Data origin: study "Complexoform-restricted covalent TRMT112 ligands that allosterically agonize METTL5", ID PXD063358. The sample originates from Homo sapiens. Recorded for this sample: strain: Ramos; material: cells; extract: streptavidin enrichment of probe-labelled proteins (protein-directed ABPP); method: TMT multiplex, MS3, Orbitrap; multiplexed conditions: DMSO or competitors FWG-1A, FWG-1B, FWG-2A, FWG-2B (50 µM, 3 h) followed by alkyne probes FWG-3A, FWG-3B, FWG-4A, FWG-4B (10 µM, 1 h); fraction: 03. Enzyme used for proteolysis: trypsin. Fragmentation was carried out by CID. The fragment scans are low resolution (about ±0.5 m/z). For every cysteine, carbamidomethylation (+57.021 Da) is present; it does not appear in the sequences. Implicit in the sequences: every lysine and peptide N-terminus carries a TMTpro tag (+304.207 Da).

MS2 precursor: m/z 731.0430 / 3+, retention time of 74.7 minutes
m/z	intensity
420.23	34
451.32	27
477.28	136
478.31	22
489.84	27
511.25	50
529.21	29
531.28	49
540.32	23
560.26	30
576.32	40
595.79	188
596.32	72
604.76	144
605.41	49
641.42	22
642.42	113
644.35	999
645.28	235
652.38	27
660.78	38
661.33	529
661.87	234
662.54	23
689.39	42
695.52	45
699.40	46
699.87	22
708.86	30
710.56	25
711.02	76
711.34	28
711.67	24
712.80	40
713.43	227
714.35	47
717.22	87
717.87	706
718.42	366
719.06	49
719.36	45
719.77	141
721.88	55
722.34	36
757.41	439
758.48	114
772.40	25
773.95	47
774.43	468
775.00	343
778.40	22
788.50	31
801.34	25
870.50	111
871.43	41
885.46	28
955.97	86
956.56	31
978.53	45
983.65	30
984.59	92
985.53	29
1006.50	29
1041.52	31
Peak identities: {"b10-H2O++": 595.79, "b10++": 604.76, "y6": 644.35, "y6 iso1": 645.28, "b11++": 661.33, "b12++": 717.87, "y7": 757.41, "y7 iso1": 758.48, "b13++": 774.43, "b6": 778.40, "y8": 870.50, "y8 iso1": 871.43, "b8": 978.53, "y9": 983.65}
Best match: GGGSSQAETELLIPDEAGR
Assignment confidence: 90%
Modified residues: only the fixed ones
Molecular formula: C85[13C]7H152N24[15N]2O35
Monoisotopic mass: 2190.1089 Da
Mass error: -0.8 ppm
Backbone bonds with an ion: 6 of 18
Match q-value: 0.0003
Protein: Ubiquitin carboxyl-terminal hydrolase 20 (USP20, Q9Y2K6)
Protein positions: 301-319
Measured neutral mass: 2190.107 Da
Stretches of unproven order: G1-Q6, A7-E8, T9-E10, P14-R19